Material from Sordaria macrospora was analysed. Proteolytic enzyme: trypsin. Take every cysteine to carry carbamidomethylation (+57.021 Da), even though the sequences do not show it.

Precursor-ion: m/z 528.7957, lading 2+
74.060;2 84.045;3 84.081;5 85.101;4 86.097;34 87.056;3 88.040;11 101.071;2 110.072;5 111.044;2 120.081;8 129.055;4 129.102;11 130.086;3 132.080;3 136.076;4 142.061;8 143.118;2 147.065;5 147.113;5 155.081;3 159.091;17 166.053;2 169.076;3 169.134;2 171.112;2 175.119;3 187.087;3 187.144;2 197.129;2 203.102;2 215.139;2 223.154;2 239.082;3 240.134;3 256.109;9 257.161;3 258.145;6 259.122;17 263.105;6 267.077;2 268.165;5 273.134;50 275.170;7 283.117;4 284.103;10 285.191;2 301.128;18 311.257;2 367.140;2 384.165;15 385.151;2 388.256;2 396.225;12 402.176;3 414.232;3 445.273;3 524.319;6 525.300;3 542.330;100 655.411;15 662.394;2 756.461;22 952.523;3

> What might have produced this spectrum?
NWTIPGLQK (0.99)

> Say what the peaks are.
74.060 -> Imm-T | 84.045 -> Imm-Q-NH3 | 84.081 -> Imm-K-NH3 | 86.097 -> Imm-L/I | 87.056 -> a1 | 101.071 -> Imm-Q | 129.102 -> y1-H2O | 130.086 -> y1-NH3 | 143.118 -> internal-GL-CO | 147.113 -> y1 | 155.081 -> internal-PG | 159.091 -> Imm-W | 171.112 -> internal-GL | 187.144 -> internal-TI-CO | 197.129 -> internal-TI-H2O | 215.139 -> internal-TI | 257.161 -> y2-H2O | 258.145 -> y2-NH3 | 268.165 -> internal-IPG | 273.134 -> a2 | 275.170 -> y2 | 283.117 -> b2-H2O | 284.103 -> b2-NH3 | 301.128 -> b2 | 384.165 -> b3-H2O | 385.151 -> b3-NH3 | 388.256 -> y3 | 396.225 -> internal-PGLQ | 402.176 -> b3 | 445.273 -> y4 | 525.300 -> y5-NH3 | 542.330 -> y5 | 655.411 -> y6 | 756.461 -> y7

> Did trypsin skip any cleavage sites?
None were missed.

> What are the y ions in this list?
y1, y2, y3, y4, y5, y6 and y7.